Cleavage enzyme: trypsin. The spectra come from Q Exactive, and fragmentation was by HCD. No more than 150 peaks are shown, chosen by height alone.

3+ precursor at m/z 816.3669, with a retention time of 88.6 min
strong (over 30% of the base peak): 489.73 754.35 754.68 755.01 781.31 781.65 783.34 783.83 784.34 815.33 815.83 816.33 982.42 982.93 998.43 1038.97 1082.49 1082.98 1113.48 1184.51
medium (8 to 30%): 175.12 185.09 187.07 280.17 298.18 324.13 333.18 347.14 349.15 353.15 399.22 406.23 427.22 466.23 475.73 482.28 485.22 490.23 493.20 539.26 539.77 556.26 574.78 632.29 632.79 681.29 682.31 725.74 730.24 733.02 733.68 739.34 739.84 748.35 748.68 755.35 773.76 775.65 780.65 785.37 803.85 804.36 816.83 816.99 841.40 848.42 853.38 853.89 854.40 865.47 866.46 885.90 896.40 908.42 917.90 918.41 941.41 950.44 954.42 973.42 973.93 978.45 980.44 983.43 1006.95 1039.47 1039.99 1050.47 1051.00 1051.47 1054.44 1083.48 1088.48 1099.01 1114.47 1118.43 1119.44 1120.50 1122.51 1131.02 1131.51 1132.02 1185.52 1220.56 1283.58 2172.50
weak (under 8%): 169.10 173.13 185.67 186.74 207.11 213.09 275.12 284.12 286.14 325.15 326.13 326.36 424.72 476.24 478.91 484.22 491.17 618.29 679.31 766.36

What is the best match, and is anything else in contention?
DAPSLEEVEGHVADGSATEM(+15.99)GTTK
Estimated confidence: 99%
Runners-up: none found

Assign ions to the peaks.
754.68 (y22+++ 13C), 754.35 (y22+++), 1184.51 (y12), 783.34 (y7), 1082.49 (y21++), 982.42 (y19++), 755.01 (y22+++ 13C2), 1038.97 (y20++), 998.43 (y10), 1113.48 (y11), 784.34 (y7 13C), 982.93 (y19++ 13C), 1039.47 (y20++ 13C), 917.90 (y18++), 918.41 (y18++ 13C), 1185.52 (y12 13C), 427.22 (int. PSLE), 1132.02 (y22++ 13C2), 1131.02 (y22++), 853.38 (y17++), 1283.58 (y13), 853.89 (y17++ 13C), 280.17 (int. PSL-H2O), 950.44 (y19-CH4SO++), 739.84 (y15++ 13C), 1099.01 (y22-CH4SO++), 983.43 (y19++ 13C2), 1131.51 (y22++ 13C), 841.40 (b8), 854.40 (y17++ 13C2), 187.07 (b2), 353.15 (b4-H2O), 803.85 (y16++), 973.42 (y19-H2O++), 632.29 (b12++), 941.41 (y9), 682.31 (y6), 739.34 (y15++), 755.35 (y22+++ 13C3), 1122.51 (y22-NH3++), 298.18 (int. PSL), 973.93 (y19-H2O++ 13C), 885.90 (y18-CH4SO++), 466.23 (b5-H2O), 324.13 (int. EGH), 406.23 (y4), 980.44 (y10-H2O), 556.26 (int. PSLEE), 632.79 (b12++ 13C), 284.12 (b3), 286.14 (int. VEG)